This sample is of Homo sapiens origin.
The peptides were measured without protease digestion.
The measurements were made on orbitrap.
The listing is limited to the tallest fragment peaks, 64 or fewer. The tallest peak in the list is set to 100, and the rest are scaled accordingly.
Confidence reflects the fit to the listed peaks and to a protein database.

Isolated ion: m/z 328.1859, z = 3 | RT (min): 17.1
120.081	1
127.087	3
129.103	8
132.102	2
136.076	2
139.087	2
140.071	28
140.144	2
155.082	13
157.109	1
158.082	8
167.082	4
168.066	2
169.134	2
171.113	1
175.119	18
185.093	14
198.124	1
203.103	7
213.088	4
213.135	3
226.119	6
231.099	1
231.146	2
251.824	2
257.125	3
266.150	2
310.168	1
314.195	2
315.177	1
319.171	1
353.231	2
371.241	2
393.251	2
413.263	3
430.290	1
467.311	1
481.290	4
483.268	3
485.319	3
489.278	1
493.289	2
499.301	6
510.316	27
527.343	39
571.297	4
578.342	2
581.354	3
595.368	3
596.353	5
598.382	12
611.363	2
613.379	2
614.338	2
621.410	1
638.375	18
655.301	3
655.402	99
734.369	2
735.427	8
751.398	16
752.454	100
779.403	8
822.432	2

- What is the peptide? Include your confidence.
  {"ETPGAPVRR": 0.99}

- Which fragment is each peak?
  int PG-CO	127.087
int PG	155.082
y1-H2O	157.109
y1	175.119
a2	203.103
b2-H2O	213.088
int PGA	226.119
b2	231.099
y2-NH3	314.195
int PVR	353.231
y3-NH3	413.263
y3	430.290
y4-NH3	510.316
y4	527.343
int PGAPVR	578.342
y5-NH3	581.354
y5	598.382
y6-NH3	638.375
y6	655.402
y7-NH3	735.427
y7	752.454

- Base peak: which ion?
  It is y7 at m/z 752.454: the last 7 residues (PGAPVRR), charge 1+.

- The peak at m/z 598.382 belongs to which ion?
  The m/z 598.382 peak is y5, meaning the last 5 residues (APVRR), charge 1+.

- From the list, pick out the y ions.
  y1, y3, y4, y5, y6 and y7.

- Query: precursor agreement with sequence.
  Error +0.3 ppm vs. calculated m/z 328.1858.